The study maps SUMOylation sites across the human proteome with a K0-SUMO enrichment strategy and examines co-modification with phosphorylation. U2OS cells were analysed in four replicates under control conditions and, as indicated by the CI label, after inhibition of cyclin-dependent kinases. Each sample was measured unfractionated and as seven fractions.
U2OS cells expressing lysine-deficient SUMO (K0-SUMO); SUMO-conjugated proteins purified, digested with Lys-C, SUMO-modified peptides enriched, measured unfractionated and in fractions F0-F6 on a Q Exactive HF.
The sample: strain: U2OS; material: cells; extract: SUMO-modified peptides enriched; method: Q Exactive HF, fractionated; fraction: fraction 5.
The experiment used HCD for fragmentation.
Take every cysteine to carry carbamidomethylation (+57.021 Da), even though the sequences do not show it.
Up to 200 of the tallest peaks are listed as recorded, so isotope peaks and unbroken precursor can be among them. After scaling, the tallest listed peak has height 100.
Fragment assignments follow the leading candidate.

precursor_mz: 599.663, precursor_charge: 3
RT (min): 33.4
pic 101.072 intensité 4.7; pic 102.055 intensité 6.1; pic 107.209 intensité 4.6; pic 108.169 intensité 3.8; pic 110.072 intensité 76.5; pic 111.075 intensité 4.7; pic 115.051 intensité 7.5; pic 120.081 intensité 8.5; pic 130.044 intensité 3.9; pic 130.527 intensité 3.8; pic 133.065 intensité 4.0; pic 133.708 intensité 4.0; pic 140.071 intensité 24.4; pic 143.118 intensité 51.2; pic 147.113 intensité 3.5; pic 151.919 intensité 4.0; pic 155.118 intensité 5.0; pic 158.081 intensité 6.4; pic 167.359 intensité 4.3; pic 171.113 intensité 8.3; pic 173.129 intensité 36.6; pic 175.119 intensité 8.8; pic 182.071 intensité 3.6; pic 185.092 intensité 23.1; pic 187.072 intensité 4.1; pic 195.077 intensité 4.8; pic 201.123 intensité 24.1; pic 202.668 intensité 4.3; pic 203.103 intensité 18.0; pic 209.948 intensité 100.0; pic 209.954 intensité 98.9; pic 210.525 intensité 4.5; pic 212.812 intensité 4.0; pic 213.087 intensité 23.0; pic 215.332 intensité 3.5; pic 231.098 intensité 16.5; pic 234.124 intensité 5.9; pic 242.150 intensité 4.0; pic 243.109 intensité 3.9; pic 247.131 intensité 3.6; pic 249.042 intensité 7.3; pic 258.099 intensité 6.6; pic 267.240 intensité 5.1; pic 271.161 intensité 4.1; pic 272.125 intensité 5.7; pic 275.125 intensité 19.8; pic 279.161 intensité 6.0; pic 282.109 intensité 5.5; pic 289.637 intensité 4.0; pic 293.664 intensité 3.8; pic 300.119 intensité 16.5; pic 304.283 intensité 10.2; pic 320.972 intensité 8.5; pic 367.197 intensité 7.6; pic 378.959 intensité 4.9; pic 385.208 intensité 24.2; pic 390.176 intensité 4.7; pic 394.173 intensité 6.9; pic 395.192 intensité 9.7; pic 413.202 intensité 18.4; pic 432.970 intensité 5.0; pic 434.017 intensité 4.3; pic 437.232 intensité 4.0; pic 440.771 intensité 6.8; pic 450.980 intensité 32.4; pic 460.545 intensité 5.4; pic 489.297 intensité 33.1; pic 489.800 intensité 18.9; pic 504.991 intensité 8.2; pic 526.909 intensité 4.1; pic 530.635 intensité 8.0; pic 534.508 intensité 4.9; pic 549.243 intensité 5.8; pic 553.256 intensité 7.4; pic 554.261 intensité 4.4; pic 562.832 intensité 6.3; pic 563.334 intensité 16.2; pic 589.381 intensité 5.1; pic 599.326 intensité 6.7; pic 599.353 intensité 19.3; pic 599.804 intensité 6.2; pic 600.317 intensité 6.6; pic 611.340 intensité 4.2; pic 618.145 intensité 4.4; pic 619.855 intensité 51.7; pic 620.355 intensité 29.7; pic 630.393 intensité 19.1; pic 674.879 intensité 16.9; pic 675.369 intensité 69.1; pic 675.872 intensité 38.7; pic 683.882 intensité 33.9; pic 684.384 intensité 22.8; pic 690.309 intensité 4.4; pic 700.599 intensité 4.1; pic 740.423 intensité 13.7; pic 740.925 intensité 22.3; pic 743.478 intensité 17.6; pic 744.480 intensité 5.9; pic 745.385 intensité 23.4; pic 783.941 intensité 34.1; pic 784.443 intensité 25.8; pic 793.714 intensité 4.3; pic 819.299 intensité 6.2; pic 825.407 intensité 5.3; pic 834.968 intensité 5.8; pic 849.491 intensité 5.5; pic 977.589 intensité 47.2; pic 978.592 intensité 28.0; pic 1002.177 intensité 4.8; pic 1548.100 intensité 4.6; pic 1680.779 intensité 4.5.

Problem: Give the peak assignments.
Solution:
101.07 → imm. Q
102.06 → a1
110.07 → imm. H
111.08 → imm. H 13C
120.08 → imm. F
147.11 → y1
203.10 → a2
213.09 → b2-H2O
231.10 → b2
300.12 → b3-H2O
390.18 → int QNF
413.20 → b4-H2O
440.77 → y7++
489.30 → y8++
489.80 → y8++ 13C
562.83 → y9++
611.34 → y10-NH3++
619.86 → y10++
620.36 → y10++ 13C
630.39 → y5
674.88 → y11-H2O++
675.37 → y11-NH3++
675.87 → y11-NH3++ 13C
683.88 → y11++
684.38 → y11++ 13C
740.42 → y12++
740.93 → y12++ 13C
743.48 → y6
744.48 → y6 13C
783.94 → y13++
784.44 → y13++ 13C
977.59 → y8
978.59 → y8 13C

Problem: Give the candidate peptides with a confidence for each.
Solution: ETSLQNFPHIEVVRK
Posterior probability: 0.99

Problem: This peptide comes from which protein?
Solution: DNA endonuclease RBBP8 (RBBP8, Q99708), residues 787 to 801.

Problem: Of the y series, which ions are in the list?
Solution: y1, y5, y6, y7, y8, y9, y10, y11, y12 and y13.

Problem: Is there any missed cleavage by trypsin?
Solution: 1 skipped, after R14.